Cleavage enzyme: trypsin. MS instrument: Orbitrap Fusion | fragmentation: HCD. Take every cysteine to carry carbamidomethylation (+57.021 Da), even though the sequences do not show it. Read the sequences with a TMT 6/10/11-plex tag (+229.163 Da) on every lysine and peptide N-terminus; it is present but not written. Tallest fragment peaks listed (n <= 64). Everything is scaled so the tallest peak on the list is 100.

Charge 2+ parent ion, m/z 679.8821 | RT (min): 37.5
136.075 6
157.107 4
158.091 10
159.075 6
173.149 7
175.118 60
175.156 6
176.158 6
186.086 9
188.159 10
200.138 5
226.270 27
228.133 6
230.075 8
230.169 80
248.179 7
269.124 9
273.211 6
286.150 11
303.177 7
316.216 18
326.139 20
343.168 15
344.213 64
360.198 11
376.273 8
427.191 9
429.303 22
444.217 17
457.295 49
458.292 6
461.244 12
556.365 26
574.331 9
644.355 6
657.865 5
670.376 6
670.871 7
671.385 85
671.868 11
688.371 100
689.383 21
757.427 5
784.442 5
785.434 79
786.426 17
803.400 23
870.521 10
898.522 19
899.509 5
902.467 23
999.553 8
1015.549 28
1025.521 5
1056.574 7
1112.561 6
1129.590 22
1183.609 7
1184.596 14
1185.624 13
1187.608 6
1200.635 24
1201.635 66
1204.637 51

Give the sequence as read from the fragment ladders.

The 2+ precursor ion, m/z 679.8821, has neutral mass 1357.750 Da.

y series | from C-terminus | start H2O + H+ (19.018):
y1 175.118: +156.100 = R
y2 303.177: +128.059 = Q
y3 360.198: +57.021 = G
y4 461.244: +101.046 = T
y5 574.331: +113.087 = L/I
y6 688.371: +114.040 = N
y7 803.400: +115.029 = D
y8 902.467: +99.067 = V
y9 1015.549: +113.082 = L/I
Remaining mass between the last y ion and MH+: 343.21 = N with the terminal +229.16

Beginning at a proton (1.007), read the b ions from the N-terminus:
b1 344.213: +343.206 = N with the terminal +229.16
b2 457.295: +113.082 = L/I
b3 556.365: +99.070 = V
b4 671.385: +115.020 = D
b5 785.434: +114.049 = N
b6 898.522: +113.088 = L/I
b8 1056.574: +158.052 = a gap (could be A + S, or G + T, in either order)
Last b ion to MH+ minus water: 284.17 = a gap (could be Q + R, in either order)

The peptide NLVDNITGQR is the match, with a theoretical mass of 1357.752 Da. Caveat: nothing in these steps tells L from I.

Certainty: very high
Peak labels: 157.107 y(1)-H2O, 158.091 y(1)-NH3, 159.075 int TG, 175.118 y(1), 186.086 int GQ, 200.138 int NI-CO, 228.133 int NI, 230.075 int DN, 230.169 intact tag, 286.150 y(2)-NH3, 303.177 y(2), 316.216 a(1), 343.168 y(3)-NH3, 344.213 b(1), 360.198 y(3), 429.303 a(2), 444.217 y(4)-NH3, 457.295 b(2), 461.244 y(4), 556.365 b(3), 574.331 y(5), 670.871 prec-H2O 2+, 671.385 b(4), 688.371 y(6), 785.434 b(5), 803.400 y(7), 870.521 a(6), 898.522 b(6), 902.467 y(8), 1015.549 y(9), 1056.574 b(8)